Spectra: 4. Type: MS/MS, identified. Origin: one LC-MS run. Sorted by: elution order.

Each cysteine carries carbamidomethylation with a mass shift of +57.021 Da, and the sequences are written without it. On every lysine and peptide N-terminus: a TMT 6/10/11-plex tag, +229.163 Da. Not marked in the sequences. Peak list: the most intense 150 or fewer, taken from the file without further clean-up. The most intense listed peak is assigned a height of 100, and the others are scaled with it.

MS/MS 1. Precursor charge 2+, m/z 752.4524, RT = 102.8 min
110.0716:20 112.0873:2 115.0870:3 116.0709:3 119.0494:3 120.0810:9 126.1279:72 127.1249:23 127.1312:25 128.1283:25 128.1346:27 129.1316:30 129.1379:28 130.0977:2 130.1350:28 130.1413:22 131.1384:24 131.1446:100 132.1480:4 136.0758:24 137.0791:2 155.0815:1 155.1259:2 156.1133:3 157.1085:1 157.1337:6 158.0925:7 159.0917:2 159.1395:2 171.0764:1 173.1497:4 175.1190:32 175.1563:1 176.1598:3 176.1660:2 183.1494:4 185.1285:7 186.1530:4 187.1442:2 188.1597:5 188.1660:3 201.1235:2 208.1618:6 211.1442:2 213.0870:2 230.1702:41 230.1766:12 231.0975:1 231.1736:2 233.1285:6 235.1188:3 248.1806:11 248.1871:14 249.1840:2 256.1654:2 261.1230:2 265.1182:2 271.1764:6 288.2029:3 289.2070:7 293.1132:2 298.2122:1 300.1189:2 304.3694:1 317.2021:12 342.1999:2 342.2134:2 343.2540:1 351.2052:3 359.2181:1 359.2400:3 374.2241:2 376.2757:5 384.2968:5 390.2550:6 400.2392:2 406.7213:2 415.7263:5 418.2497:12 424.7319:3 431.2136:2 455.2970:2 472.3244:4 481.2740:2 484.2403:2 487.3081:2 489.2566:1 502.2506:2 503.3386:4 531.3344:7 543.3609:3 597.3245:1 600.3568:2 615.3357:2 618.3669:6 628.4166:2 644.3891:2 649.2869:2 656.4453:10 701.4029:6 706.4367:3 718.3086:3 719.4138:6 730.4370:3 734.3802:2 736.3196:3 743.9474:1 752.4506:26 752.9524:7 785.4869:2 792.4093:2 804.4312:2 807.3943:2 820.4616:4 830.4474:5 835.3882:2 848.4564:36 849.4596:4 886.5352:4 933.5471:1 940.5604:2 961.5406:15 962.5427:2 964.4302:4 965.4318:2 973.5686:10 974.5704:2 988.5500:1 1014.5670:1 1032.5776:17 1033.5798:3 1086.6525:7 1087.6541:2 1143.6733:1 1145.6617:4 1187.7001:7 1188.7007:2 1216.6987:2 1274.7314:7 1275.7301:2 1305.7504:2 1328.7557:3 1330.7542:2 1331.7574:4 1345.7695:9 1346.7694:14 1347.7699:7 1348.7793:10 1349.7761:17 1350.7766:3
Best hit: STISTELALALR, 99%
Modifications: only the fixed ones | Calculated monoisotopic mass: 1502.8871 Da | Matched intensity: 71% | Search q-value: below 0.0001 | Stretches of unproven order: none
Identified fragments:
112.0873 imm(R-NH3)
126.1279 reporter
127.1249 reporter
127.1312 reporter
128.1283 reporter
128.1346 reporter
129.1316 reporter
129.1379 reporter
130.1350 reporter
130.1413 reporter
131.1384 reporter
131.1446 reporter
132.1480 reporter iso1
157.1085 y(1)-H2O+
157.1337 LA-CO internal
158.0925 y(1)-NH3+
175.1190 y(1)+
185.1285 LA internal
201.1235 IS internal
213.0870 TE-H2O internal
230.1702 cleaved tag
231.0975 TE internal
231.1736 cleaved tag iso1
256.1654 ALA internal
271.1764 y(2)-NH3+
288.2029 y(2)+
289.2070 a(1)+
298.2122 LAL internal
317.2021 b(1)+
342.2134 y(3)-NH3+
359.2400 y(3)+
390.2550 a(2)+
400.2392 b(2)-H2O+
418.2497 b(2)+
431.2136 ISTE internal
455.2970 y(4)-NH3+
472.3244 y(4)+
503.3386 a(3)+
531.3344 b(3)+
543.3609 y(5)+
600.3568 b(4)-H2O+
618.3669 b(4)+
656.4453 y(6)+
701.4029 b(5)-H2O+
719.4138 b(5)+
752.4506 precursor++
752.9524 precursor++ iso1
785.4869 y(7)+
820.4616 a(6)+
830.4474 b(6)-H2O+
848.4564 b(6)+
849.4596 b(6)+ iso1
886.5352 y(8)+
933.5471 a(7)+
961.5406 b(7)+
962.5427 b(7)+ iso1
973.5686 y(9)+
974.5704 y(9)+ iso1
1014.5670 b(8)-H2O+
1032.5776 b(8)+
1033.5798 b(8)+ iso1
1086.6525 y(10)+
1087.6541 y(10)+ iso1
1145.6617 b(9)+
1187.7001 y(11)+
1188.7007 a(10)+
1216.6987 b(10)+

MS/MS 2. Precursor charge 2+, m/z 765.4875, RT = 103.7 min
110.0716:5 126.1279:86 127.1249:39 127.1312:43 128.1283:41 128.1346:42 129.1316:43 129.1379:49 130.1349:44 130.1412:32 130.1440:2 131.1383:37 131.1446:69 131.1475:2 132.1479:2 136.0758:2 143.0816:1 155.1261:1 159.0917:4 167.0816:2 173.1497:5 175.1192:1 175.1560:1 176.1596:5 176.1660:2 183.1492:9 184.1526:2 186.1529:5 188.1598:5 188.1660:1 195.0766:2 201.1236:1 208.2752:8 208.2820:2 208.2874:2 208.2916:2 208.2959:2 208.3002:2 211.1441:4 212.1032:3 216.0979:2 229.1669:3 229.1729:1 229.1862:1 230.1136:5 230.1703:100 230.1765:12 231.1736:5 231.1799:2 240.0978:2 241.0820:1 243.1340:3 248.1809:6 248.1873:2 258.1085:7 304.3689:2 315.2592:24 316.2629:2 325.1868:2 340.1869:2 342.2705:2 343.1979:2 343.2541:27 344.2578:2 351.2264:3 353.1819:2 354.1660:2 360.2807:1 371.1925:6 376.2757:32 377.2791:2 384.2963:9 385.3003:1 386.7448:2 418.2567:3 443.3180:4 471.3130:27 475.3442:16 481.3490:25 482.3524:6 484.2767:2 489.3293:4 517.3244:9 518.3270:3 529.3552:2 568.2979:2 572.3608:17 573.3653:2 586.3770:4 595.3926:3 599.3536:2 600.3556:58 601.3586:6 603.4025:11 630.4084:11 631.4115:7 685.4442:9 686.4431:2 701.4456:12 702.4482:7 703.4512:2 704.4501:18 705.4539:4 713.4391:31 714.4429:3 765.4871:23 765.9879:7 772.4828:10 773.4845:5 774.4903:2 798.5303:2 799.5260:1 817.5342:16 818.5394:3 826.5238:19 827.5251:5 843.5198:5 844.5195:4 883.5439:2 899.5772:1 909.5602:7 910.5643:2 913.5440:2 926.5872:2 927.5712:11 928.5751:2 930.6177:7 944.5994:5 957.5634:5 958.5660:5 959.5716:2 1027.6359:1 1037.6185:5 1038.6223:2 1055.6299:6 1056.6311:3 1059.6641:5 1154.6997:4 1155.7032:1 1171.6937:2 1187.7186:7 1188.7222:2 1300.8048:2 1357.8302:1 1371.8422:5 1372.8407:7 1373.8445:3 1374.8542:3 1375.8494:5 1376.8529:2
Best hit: IQEILTQVK, 99%
Modifications: only the fixed ones | Calculated monoisotopic mass: 1528.9594 Da | Matched intensity: 78% | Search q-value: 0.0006 | Stretches of unproven order: none
Identified fragments:
126.1279 reporter
127.1249 reporter
127.1312 reporter
128.1283 reporter
128.1346 reporter
129.1316 reporter
129.1379 reporter
130.1349 reporter
130.1412 reporter
130.1440 reporter
131.1383 reporter
131.1446 reporter
131.1475 reporter
132.1479 reporter iso1
212.1032 TQ-H2O internal
230.1136 TQ internal
230.1703 cleaved tag
231.1736 cleaved tag iso1
240.0978 QE-H2O internal
243.1340 EI internal
258.1085 QE internal
315.2592 a(1)+
316.2629 a(1)+ iso1
325.1868 LTQ-H2O internal
343.1979 LTQ internal
343.2541 b(1)+
344.2578 b(1)+ iso1
353.1819 QEI-H2O internal
371.1925 QEI internal
376.2757 y(1)+
377.2791 y(1)+ iso1
443.3180 a(2)+
471.3130 b(2)+
475.3442 y(2)+
484.2767 QEIL internal
572.3608 a(3)+
573.3653 a(3)+ iso1
586.3770 y(3)-NH3+
600.3556 b(3)+
601.3586 b(3)+ iso1
603.4025 y(3)+
685.4442 a(4)+
686.4431 y(4)-H2O+
704.4501 y(4)+
705.4539 y(4)+ iso1
713.4391 b(4)+
714.4429 b(4)+ iso1
765.4871 precursor++
765.9879 precursor++ iso1
798.5303 a(5)+
817.5342 y(5)+
818.5394 y(5)+ iso1
826.5238 b(5)+
827.5251 b(5)+ iso1
899.5772 a(6)+
909.5602 b(6)-H2O+
910.5643 b(6)-H2O+ iso1
927.5712 b(6)+
928.5751 b(6)+ iso1
930.6177 y(6)+
1027.6359 a(7)+
1037.6185 b(7)-H2O+
1038.6223 b(7)-H2O+ iso1
1055.6299 b(7)+
1056.6311 b(7)+ iso1
1059.6641 y(7)+
1154.6997 b(8)+
1155.7032 b(8)+ iso1
1187.7186 y(8)+
1188.7222 y(8)+ iso1

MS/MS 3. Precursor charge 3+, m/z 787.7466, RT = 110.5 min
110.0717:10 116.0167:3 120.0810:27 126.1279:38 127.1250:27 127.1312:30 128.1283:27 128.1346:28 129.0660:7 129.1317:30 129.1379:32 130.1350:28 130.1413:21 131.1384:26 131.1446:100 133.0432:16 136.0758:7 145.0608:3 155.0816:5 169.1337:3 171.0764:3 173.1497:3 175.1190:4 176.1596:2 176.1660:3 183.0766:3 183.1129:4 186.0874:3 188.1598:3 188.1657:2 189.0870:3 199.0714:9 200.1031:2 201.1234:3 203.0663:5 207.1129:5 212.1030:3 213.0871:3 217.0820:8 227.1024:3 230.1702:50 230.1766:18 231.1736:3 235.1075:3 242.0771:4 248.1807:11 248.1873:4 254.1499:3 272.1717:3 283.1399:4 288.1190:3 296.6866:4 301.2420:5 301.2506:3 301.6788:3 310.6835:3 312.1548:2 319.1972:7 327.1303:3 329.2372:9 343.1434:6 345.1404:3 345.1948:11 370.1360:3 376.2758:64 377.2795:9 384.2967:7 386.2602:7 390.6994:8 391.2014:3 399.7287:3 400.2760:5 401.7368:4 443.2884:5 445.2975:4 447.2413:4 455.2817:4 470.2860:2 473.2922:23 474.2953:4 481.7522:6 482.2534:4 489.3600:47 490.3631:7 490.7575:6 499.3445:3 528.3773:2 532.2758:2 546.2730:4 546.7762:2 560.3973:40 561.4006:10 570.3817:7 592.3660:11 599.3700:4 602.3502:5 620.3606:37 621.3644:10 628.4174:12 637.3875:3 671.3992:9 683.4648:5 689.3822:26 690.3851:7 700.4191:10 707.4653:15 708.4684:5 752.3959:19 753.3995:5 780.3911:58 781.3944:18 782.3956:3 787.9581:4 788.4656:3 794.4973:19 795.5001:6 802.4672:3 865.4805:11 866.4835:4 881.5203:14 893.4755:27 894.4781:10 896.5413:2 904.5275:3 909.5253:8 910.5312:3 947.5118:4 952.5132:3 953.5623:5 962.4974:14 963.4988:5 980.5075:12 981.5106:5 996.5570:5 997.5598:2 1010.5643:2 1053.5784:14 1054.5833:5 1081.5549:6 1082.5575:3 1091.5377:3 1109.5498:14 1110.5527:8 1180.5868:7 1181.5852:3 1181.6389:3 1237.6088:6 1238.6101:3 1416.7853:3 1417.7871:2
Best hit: VGSFCLSEAGAGSDSFALK, 99%
Modifications: only the fixed ones | Calculated monoisotopic mass: 2360.2088 Da | Matched intensity: 77% | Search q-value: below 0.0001 | Stretches of unproven order: none
Identified fragments:
120.0810 imm(F)
126.1279 reporter
127.1250 reporter
127.1312 reporter
128.1283 reporter
128.1346 reporter
129.0660 AG internal
129.1317 reporter
129.1379 reporter
130.1350 reporter
130.1413 reporter
131.1384 reporter
131.1446 reporter
133.0432 imm(C(cam))
145.0608 GS internal
183.1129 LS-H2O internal
186.0874 GAG internal
189.0870 SE-CO internal
199.0714 SE-H2O internal
200.1031 AGA internal
201.1234 LS internal
203.0663 SD internal
207.1129 SF-CO internal
217.0820 SE internal
230.1702 cleaved tag
231.1736 cleaved tag iso1
235.1075 SF internal
288.1190 SEA internal
301.2420 a(1)+
329.2372 b(1)+
345.1404 SEAG internal
376.2758 y(1)+
377.2795 y(1)+ iso1
386.2602 b(2)+
445.2975 a(3)+
455.2817 b(3)-H2O+
473.2922 b(3)+
474.2953 b(3)+ iso1
489.3600 y(2)+
490.3631 y(2)+ iso1
560.3973 y(3)+
561.4006 y(3)+ iso1
592.3660 a(4)+
602.3502 b(4)-H2O+
620.3606 b(4)+
621.3644 b(4)+ iso1
707.4653 y(4)+
708.4684 y(4)+ iso1
752.3959 a(5)+
753.3995 a(5)+ iso1
780.3911 b(5)+
781.3944 b(5)+ iso1
782.3956 b(5)+ iso2
794.4973 y(5)+
795.5001 y(5)+ iso1
865.4805 a(6)+
866.4835 a(6)+ iso1
893.4755 b(6)+
894.4781 b(6)+ iso1
909.5253 y(6)+
910.5312 y(6)+ iso1
952.5132 a(7)+
962.4974 b(7)-H2O+
963.4988 b(7)-H2O+ iso1
980.5075 b(7)+
981.5106 b(7)+ iso1
996.5570 y(7)+
997.5598 y(7)+ iso1
1053.5784 y(8)+
1054.5833 y(8)+ iso1
1081.5549 a(8)+
1082.5575 a(8)+ iso1
1091.5377 b(8)-H2O+
1109.5498 b(8)+
1110.5527 b(8)+ iso1
1180.5868 b(9)+
1181.5852 b(9)+ iso1
1181.6389 y(10)+
1237.6088 b(10)+
1238.6101 b(10)+ iso1

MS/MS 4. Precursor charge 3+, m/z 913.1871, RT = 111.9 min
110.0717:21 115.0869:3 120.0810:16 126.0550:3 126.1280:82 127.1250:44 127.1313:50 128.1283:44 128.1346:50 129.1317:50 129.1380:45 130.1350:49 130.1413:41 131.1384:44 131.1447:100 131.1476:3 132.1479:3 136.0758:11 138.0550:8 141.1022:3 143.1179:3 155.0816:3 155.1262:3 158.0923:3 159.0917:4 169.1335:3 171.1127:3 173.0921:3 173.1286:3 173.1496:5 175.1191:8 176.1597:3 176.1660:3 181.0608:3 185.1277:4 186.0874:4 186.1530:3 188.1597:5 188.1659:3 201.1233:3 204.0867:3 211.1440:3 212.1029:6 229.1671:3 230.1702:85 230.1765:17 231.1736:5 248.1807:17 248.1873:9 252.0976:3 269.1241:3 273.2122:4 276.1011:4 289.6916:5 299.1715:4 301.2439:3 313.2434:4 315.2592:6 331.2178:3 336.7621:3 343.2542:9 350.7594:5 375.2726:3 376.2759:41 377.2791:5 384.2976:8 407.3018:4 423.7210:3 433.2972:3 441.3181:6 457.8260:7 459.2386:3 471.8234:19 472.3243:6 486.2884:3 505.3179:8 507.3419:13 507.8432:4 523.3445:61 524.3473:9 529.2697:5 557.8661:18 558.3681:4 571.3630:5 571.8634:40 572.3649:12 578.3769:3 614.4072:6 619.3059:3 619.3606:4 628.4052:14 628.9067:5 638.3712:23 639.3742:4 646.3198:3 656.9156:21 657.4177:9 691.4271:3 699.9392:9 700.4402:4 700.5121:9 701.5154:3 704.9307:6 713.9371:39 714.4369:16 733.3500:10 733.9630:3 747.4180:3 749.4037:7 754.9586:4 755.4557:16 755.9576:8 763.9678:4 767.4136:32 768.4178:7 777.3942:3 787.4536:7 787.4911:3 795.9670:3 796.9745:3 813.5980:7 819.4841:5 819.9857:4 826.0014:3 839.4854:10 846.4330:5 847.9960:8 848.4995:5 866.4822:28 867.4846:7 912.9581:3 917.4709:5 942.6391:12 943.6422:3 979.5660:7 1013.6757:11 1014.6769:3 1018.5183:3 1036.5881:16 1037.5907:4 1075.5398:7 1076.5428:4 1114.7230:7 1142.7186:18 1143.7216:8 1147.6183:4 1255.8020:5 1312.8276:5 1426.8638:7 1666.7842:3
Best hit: LKLEAELGNM(+15.99)QGLVEDFK, 99%
Modifications: oxidation on M10 | Calculated monoisotopic mass: 2736.5340 Da | Matched intensity: 76% | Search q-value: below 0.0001 | Stretches of unproven order: none
Identified fragments:
120.0810 imm(F)
126.1280 reporter
127.1250 reporter
127.1313 reporter
128.1283 reporter
128.1346 reporter
129.1317 reporter
129.1380 reporter
130.1350 reporter
130.1413 reporter
131.1384 reporter
131.1447 reporter
131.1476 reporter
132.1479 reporter iso1
143.1179 LG-CO internal
158.0923 QG-CO internal
171.1127 LG internal
186.0874 QG internal
230.1702 cleaved tag
231.1736 cleaved tag iso1
276.1011 M(+15.99)Q internal
299.1715 QGL internal
315.2592 a(1)+
343.2542 b(1)+
350.7594 b(2)++
376.2759 y(1)+
377.2791 y(1)+ iso1
407.3018 b(3)++
471.8234 b(4)++
472.3243 b(4)++ iso1
507.3419 b(5)++
507.8432 b(5)++ iso1
523.3445 y(2)+
524.3473 y(2)+ iso1
571.8634 b(6)++
572.3649 b(6)++ iso1
628.4052 b(7)++
628.9067 b(7)++ iso1
638.3712 y(3)+
639.3742 y(3)+ iso1
656.9156 b(8)++
657.4177 b(8)++ iso1
700.5121 b(2)+
701.5154 b(2)+ iso1
704.9307 b(9)-H2O++
713.9371 b(9)++
714.4369 b(9)++ iso1
749.4037 y(4)-H2O+
767.4136 y(4)+
768.4178 y(4)+ iso1
787.4536 b(10)++
813.5980 b(3)+
866.4822 y(5)+
867.4846 y(5)+ iso1
942.6391 b(4)+
943.6422 b(4)+ iso1
979.5660 y(6)+
1013.6757 b(5)+
1014.6769 b(5)+ iso1
1036.5881 y(7)+
1037.5907 y(7)+ iso1
1114.7230 a(6)+
1142.7186 b(6)+
1143.7216 b(6)+ iso1
1147.6183 y(8)-NH3+
1255.8020 b(7)+
1312.8276 b(8)+
1426.8638 b(9)+

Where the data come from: Taxonomy: Homo sapiens. The sample: run type: fraction series; material: cells; fraction: 6. The digesting enzyme was trypsin. Acquisition: HCD on Q Exactive HF.